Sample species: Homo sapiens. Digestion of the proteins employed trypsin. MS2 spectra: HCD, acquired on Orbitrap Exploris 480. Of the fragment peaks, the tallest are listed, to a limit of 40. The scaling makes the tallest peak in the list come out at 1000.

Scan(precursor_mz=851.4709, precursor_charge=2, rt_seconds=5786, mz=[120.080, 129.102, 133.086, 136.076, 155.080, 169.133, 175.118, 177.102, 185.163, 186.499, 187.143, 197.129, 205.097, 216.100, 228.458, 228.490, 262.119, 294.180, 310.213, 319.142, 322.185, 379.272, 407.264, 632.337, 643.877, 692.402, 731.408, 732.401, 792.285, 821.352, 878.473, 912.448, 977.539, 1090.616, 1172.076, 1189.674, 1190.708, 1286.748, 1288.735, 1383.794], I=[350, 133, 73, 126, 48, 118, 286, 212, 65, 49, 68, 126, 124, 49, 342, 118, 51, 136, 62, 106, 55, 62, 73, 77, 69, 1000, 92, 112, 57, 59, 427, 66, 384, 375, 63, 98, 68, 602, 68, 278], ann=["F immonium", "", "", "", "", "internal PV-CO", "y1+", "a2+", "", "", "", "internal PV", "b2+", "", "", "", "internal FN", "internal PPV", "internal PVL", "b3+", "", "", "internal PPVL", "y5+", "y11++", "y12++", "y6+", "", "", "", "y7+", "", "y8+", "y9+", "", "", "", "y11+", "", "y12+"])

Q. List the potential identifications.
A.
1) GFNPPVLVFVQSIER: very strong

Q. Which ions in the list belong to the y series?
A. y1, y5, y6, y7, y8, y9, y11 and y12.

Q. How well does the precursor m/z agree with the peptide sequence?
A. The calculated value is m/z 851.4698, and the resulting error is +1.3 ppm.

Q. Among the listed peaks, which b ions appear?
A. b2 and b3.

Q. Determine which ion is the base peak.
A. The ion observed at m/z 692.402 is y12++. It represents the last 12 residues (PPVLVFVQSIER), charge 2+.